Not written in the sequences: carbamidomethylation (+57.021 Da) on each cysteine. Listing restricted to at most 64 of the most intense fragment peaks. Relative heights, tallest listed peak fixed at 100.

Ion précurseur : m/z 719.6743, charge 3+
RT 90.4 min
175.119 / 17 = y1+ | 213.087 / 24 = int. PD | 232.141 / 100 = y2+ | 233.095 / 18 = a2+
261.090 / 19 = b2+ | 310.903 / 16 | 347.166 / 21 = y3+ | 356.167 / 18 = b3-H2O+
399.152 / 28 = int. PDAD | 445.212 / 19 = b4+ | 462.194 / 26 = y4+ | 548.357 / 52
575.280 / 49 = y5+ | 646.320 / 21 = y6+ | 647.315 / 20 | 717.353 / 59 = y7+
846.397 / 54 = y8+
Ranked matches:
1) EMLALAGQPDADVEAALDDGR | 99%
Elemental formula: C89H145N25O35S
Bonds covered: 10 of 20
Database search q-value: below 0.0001
Precursor neutral mass: 2156.001 Da

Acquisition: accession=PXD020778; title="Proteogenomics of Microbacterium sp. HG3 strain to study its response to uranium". Organism: Microbacterium sp. Sample conditions: strain: HG3. The protein sample was treated with trypsin for digestion. Which instrument? Q Exactive HF.